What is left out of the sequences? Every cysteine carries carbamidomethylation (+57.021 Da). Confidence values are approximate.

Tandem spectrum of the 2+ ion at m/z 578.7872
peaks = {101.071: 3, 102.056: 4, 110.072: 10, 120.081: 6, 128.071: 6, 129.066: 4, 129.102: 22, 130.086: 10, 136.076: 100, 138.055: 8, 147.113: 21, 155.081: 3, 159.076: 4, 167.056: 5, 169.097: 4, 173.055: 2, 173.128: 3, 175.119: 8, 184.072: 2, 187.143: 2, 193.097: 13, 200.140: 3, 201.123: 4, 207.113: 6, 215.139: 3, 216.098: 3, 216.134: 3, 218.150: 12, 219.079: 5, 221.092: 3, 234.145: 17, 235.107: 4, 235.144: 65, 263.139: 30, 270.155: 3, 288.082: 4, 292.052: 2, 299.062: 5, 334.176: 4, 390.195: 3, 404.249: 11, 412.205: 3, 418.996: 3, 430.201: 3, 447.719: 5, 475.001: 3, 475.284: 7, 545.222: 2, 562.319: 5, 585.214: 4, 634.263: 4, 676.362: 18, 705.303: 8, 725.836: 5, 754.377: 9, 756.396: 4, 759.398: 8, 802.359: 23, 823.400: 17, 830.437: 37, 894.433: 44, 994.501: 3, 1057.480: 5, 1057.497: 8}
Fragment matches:
* 147.113 = y1
* 234.145 = y2
* 404.249 = y4
* 475.284 = y5
* 562.319 = y6
* 676.362 = y7
* 823.400 = y8
* 412.205 = y8^2
* 894.433 = y9
* 447.719 = y9^2
* 1057.497 = y10
* 263.139 = b2
* 334.176 = b3
* 129.102 = y1-18
* 130.086 = y1-17
* 216.134 = y2-18
* 759.398 = y8-64
* 830.437 = y9-64
* 235.144 = a2
* 101.071 = internal AG-28
* 129.066 = internal AG
* 159.076 = internal SA
* 173.128 = internal LS-28
* 201.123 = internal LS
* 207.113 = internal YA-28
* 216.098 = internal SAG
* 219.079 = internal AM[Oxidation]
* 235.107 = internal YA
* 136.076 = imm Y
Top hit: VYAM[Oxidation]NSAGLSK
Confidence: 99%
Modifications: oxidation on M4; Chemical formula: C49H81N13O17S; Precursor error: +0.4 ppm; Matched intensity: 71%; Bonds covered: 9 of 10; Source protein: Titin isoform X1 (ttn.1, A0AC58GHJ4); Residues: 23257-23267; Protein's organism: Danio rerio; Order not fixed by the main ion series: G8-L9

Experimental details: The sample was obtained from Danio rerio. Sample conditions: material: larval heads. Protease used: trypsin. Mass spectrometer: Q Exactive. The software merged each recognised isotope cluster into one peak at charge 1.